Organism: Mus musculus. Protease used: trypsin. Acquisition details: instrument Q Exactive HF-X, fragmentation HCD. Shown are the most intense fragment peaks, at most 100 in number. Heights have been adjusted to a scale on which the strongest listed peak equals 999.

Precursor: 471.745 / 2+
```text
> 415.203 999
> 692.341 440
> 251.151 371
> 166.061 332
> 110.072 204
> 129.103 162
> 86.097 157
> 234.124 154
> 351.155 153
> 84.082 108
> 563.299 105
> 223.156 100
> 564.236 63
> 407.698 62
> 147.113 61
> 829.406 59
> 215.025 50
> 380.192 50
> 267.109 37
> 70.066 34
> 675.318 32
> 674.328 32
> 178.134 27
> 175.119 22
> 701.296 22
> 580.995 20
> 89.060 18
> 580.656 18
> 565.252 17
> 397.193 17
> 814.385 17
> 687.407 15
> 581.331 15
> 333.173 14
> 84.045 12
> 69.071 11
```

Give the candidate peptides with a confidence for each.
IHEERMK
Confidence in the match: 0.98

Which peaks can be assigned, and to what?
84.05,imm(E-H2O)
84.08,imm(K-NH3)
86.10,imm(L/I)
110.07,imm(H)
129.10,y(1)-H2O
147.11,y(1)
223.16,a(2)
251.15,b(2)
267.11,int HE
333.17,b(5)^2+
380.19,b(3)
415.20,y(6)^2+
563.30,y(4)
674.33,y(5)-H2O
675.32,y(5)-NH3
692.34,y(5)
829.41,y(6)

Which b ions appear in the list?
b2, b3 and b5.

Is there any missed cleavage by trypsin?
After R5; 1 in total.

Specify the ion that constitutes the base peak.
The identity of the m/z 415.203 peak is y(6)^2+: the last 6 residues (HEERMK), charge 2+.